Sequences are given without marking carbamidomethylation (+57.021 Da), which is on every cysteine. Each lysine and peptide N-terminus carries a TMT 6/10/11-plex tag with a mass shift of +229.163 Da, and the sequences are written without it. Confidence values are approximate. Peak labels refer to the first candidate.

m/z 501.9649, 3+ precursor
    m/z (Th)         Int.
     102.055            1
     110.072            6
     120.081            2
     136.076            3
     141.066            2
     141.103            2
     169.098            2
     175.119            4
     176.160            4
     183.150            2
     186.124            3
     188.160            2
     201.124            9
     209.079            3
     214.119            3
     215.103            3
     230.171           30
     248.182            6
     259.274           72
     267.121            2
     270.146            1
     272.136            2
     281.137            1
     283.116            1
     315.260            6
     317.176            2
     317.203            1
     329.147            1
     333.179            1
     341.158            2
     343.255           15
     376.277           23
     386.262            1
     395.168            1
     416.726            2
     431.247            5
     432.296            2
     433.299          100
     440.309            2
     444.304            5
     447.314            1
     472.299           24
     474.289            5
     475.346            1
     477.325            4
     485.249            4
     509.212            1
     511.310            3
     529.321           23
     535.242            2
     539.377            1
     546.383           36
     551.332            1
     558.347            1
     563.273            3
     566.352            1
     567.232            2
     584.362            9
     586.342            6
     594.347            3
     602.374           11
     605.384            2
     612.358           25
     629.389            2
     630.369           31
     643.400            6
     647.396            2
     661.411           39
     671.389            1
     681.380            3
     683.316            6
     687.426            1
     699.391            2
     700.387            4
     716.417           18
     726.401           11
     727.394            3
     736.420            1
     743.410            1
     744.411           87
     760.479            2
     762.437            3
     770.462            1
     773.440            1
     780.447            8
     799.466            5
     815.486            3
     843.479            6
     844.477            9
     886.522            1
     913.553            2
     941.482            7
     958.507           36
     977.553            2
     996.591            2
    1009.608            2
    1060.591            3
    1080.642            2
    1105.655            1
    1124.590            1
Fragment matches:
* 102.055 = E immonium
* 186.124 = internal-NV-CO
* 214.119 = internal-NV
* 215.103 = internal-VD
* 230.171 = cleaved tag
* 315.260 = a1
* 329.147 = internal-NVD
* 343.255 = b1
* 376.277 = y1
* 433.299 = y2
* 444.304 = a2
* 472.299 = b2
* 511.310 = b3-H2O
* 529.321 = b3
* 546.383 = y3
* 602.374 = a4
* 612.358 = b4-H2O
* 630.369 = b4
* 643.400 = y4-H2O
* 661.411 = y4
* 716.417 = a5
* 726.401 = b5-H2O
* 744.411 = b5
* 760.479 = y5
* 815.486 = a6
* 843.479 = b6
* 941.482 = b7-NH3
* 958.507 = b7
Rank 1: LEGTNVDLGK
Conf.: near certain, 99%
Modified residues: only the fixed ones | Calculated monoisotopic mass: 1502.8710 Da | Precursor mass error: +1.2 ppm | Share of listed intensity explained: 68% | Backbone bonds with an ion: 9 of 9 | Source protein: Succinate--CoA ligase [ADP-forming] subunit beta (sucC, P80886) | Observed mass: 1502.873 Da

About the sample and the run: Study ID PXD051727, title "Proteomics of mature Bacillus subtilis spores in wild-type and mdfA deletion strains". Sample from Bacillus subtilis PY79. Conditions of this sample: strain: PY79; material: mature spores; extract: high pH reversed-phase peptide fraction; fraction: 4. The protease used was trypsin. Note that the instrument was Orbitrap Fusion.